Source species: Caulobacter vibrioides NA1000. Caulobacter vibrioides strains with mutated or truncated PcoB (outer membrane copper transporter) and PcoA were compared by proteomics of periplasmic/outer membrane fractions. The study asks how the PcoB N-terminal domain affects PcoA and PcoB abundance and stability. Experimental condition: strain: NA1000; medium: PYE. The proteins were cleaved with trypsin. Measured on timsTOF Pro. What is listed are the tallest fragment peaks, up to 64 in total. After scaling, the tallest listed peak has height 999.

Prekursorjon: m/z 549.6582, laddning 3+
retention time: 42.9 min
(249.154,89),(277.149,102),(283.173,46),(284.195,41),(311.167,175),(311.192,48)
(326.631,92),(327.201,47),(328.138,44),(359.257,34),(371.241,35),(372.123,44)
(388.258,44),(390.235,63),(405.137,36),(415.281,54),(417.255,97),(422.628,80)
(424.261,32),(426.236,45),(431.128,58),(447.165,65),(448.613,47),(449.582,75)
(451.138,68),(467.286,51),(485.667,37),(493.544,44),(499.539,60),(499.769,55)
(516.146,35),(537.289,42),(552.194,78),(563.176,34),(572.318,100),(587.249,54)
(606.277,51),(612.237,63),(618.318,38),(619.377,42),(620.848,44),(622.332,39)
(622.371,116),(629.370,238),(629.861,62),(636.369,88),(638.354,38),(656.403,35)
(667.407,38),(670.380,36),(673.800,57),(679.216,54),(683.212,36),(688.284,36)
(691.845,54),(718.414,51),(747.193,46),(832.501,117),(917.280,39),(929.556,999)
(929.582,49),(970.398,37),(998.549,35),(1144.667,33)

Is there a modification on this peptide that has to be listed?
No.

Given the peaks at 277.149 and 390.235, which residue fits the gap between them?
The two peaks differ by 113.086; this matches leucine or isoleucine (L/I), residue mass 113.084.

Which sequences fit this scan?
LYILGSAPPLPHQLK
P(correct): 0.99
Alternatives: n/a

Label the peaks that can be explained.
277.149 = b2+ | 284.195 = int ILG | 388.258 = y3+ | 390.235 = b3+ | 620.848 = y12-NH3++ | 622.371 = y5+ | 629.370 = y12++ | 718.414 = b7+ | 832.501 = y7+ | 929.556 = y8+ | 1144.667 = y11+

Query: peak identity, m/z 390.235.
At m/z 390.235: b3+, corresponding to the first 3 residues (LYI), charge 1+.

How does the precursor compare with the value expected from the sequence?
The m/z should be 549.6591 in theory, so the error is -1.7 ppm.